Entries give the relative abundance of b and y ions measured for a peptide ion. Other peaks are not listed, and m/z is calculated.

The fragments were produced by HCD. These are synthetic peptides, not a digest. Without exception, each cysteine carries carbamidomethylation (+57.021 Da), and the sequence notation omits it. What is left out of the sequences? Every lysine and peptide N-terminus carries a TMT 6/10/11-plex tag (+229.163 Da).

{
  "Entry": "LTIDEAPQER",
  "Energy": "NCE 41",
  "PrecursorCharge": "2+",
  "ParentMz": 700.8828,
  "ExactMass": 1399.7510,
  "peak_list": [[175.119, 100, "y1+"], [304.162, 13, "y2+"], [343.254, 62, "b1+"], [432.220, 4, "y3+"], [444.302, 51, "b2+"], [529.273, 42, "y4+"], [557.386, 18, "b3+"], [600.310, 77, "y5+"], [672.413, 95, "b4+"], [729.353, 78, "y6+"], [801.456, 65, "b5+"], [844.380, 10, "y7+"], [872.493, 30, "b6+"], [957.464, 8, "y8+"], [1058.511, 19, "y9+"], [1097.604, 1, "b8+"]]
}

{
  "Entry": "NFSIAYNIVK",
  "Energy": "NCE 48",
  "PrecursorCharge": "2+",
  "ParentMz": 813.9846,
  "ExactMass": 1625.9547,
  "peak_list": [[344.213, 96, "b1+"], [376.276, 54, "y1+"], [475.344, 30, "y2+"], [491.282, 55, "b2+"], [578.314, 100, "b3+"], [588.428, 7, "y3+"], [691.398, 44, "b4+"], [702.471, 7, "y4+"], [762.435, 39, "b5+"], [865.534, 3, "y5+"], [925.498, 7, "b6+"], [936.572, 3, "y6+"], [1039.541, 9, "b7+"]]
}

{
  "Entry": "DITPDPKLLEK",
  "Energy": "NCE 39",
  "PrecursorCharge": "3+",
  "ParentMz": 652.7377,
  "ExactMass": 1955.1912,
  "peak_list": [[345.197, 27, "b1+"], [376.276, 11, "y1+"], [458.281, 12, "b2+"], [505.318, 5, "y2+"], [544.876, 3, "y5++"], [559.329, 13, "b3+"], [593.402, 100, "y6++"], [613.363, 2, "b7++"], [618.402, 5, "y3+"], [669.905, 1, "b8++"], [699.442, 4, "y8++"], [731.486, 4, "y4+"], [771.409, 28, "b5+"]]
}

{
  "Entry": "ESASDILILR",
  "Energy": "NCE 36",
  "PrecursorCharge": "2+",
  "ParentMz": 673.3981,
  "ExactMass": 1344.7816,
  "peak_list": [[175.119, 75, "y1+"], [288.203, 13, "y2+"], [359.213, 32, "b1+"], [401.287, 7, "y3+"], [446.245, 13, "b2+"], [514.371, 7, "y4+"], [517.282, 10, "b3+"], [604.314, 6, "b4+"], [627.455, 69, "y5+"], [719.341, 100, "b5+"], [742.482, 3, "y6+"], [829.514, 4, "y7+"], [832.425, 48, "b6+"], [900.551, 6, "y8+"], [945.509, 46, "b7+"], [987.583, 22, "y9+"], [1058.593, 14, "b8+"], [1171.677, 8, "b9+"]]
}

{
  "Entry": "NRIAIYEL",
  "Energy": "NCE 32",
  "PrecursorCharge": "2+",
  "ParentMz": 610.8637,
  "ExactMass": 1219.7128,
  "peak_list": [[132.102, 8, "y1+"], [261.145, 4, "y2+"], [342.721, 8, "b4++"], [399.263, 18, "b5++"], [424.208, 4, "y3+"], [480.795, 30, "b6++"], [500.314, 4, "b2+"], [545.316, 100, "b7++"], [684.435, 4, "b4+"], [797.519, 11, "b5+"], [960.583, 8, "b6+"], [1089.625, 6, "b7+"]]
}

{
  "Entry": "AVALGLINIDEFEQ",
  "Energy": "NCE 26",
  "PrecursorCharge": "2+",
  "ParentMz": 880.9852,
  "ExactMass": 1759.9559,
  "peak_list": [[147.076, 50, "y1+"], [276.119, 36, "y2+"], [301.207, 5, "b1+"], [400.276, 14, "b2+"], [423.187, 29, "y3+"], [471.313, 17, "b3+"], [552.230, 8, "y4+"], [584.397, 28, "b4+"], [641.418, 13, "b5+"], [667.257, 11, "y5+"], [754.502, 69, "b6+"], [780.341, 3, "y6+"], [867.586, 100, "b7+"], [894.384, 11, "y7+"], [981.629, 44, "b8+"], [1094.714, 50, "b9+"], [1209.740, 18, "b10+"], [1338.783, 29, "b11+"], [1485.851, 15, "b12+"], [1614.894, 6, "b13+"]]
}

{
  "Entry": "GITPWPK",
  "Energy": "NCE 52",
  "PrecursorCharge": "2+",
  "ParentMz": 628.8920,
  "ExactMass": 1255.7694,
  "peak_list": [[287.192, 100, "b1+"], [376.276, 29, "y1+"], [400.276, 49, "b2+"], [473.328, 95, "y2+"], [501.323, 30, "b3+"], [598.376, 1, "b4+"], [659.408, 4, "y3+"], [756.461, 7, "y4+"]]
}

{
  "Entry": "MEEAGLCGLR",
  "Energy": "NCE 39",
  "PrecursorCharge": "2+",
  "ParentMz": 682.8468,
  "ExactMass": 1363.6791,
  "peak_list": [[175.119, 86, "y1+"], [288.203, 7, "y2+"], [345.224, 16, "y3+"], [361.211, 39, "b1+"], [490.253, 36, "b2+"], [505.255, 8, "y4+"], [618.339, 4, "y5+"], [619.296, 43, "b3+"], [675.361, 16, "y6+"], [690.333, 30, "b4+"], [746.398, 46, "y7+"], [747.354, 100, "b5+"], [860.439, 43, "b6+"], [875.440, 32, "y8+"], [1004.483, 33, "y9+"], [1020.469, 16, "b7+"], [1077.491, 28, "b8+"]]
}

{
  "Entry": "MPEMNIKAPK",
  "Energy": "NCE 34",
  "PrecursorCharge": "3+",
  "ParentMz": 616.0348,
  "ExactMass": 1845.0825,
  "peak_list": [[361.211, 80, "b1+"], [376.276, 29, "y1+"], [451.315, 15, "y4++"], [473.328, 98, "y2+"], [507.857, 9, "y5++"], [544.366, 35, "y3+"], [564.879, 9, "y6++"], [587.306, 18, "b3+"], [630.399, 18, "y7++"], [651.869, 24, "b7++"], [687.388, 16, "b8++"], [694.920, 7, "y8++"], [718.347, 9, "b4+"], [743.447, 100, "y9++"], [832.389, 22, "b5+"], [901.624, 13, "y4+"], [945.474, 11, "b6+"], [1128.750, 4, "y6+"], [1302.731, 2, "b7+"], [1373.769, 2, "b8+"]]
}

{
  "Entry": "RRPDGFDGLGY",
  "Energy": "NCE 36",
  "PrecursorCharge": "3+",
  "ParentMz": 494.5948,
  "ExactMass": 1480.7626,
  "peak_list": [[182.081, 65, "y1+"], [239.103, 32, "y2+"], [271.690, 1, "b2++"], [320.216, 1, "b3++"], [377.730, 35, "b4++"], [386.271, 1, "b1+"], [406.240, 3, "b5++"], [479.775, 9, "b6++"], [537.288, 71, "b7++"], [542.372, 2, "b2+"], [565.799, 100, "b8++"], [622.341, 13, "b9++"], [650.852, 23, "b10++"], [1130.590, 2, "b8+"]]
}

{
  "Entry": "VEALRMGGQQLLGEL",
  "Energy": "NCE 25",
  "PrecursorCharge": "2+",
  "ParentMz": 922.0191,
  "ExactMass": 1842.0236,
  "peak_list": [[318.166, 1, "y3+"], [329.239, 10, "b1+"], [431.250, 3, "y4+"], [458.281, 9, "b2+"], [529.318, 3, "b3+"], [544.334, 2, "y5+"], [586.326, 2, "b9++"], [642.402, 3, "b4+"], [650.356, 9, "b10++"], [672.393, 2, "y6+"], [706.898, 36, "b11++"], [763.440, 84, "b12++"], [791.950, 23, "b13++"], [798.503, 4, "b5+"], [856.472, 100, "b14++"], [857.473, 2, "y8+"], [929.544, 3, "b6+"], [986.565, 3, "b7+"], [1171.646, 3, "b9+"], [1201.636, 2, "y11+"], [1299.704, 3, "b10+"], [1314.720, 2, "y12+"], [1385.757, 6, "y13+"], [1412.788, 4, "b11+"], [1514.800, 5, "y14+"], [1525.872, 2, "b12+"]]
}

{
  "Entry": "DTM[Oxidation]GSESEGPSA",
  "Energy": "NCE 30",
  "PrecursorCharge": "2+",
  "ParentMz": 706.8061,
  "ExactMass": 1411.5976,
  "peak_list": [[177.087, 9, "y2+"], [274.140, 100, "y3+"], [331.161, 62, "y4+"], [345.197, 5, "b1+"], [446.245, 3, "b2+"], [460.204, 8, "y5+"], [547.236, 8, "y6+"], [593.280, 9, "b3+"], [650.302, 8, "b4+"], [737.334, 13, "b5+"], [866.376, 37, "b6+"], [953.408, 27, "b7+"], [1082.451, 70, "b8+"], [1139.472, 68, "b9+"]]
}

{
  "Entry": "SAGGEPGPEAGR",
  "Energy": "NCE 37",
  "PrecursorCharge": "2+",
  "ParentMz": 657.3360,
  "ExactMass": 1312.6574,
  "peak_list": [[175.119, 21, "y1+"], [232.140, 4, "y2+"], [303.178, 36, "y3+"], [317.202, 16, "b1+"], [388.239, 13, "b2+"], [445.261, 7, "b3+"], [502.282, 13, "b4+"], [529.273, 6, "y5+"], [631.325, 100, "b5+"], [683.347, 87, "y7+"], [728.378, 3, "b6+"], [785.399, 20, "b7+"], [926.433, 18, "y10+"], [997.470, 19, "y11+"], [1011.494, 17, "b9+"], [1082.532, 5, "b10+"], [1139.553, 9, "b11+"]]
}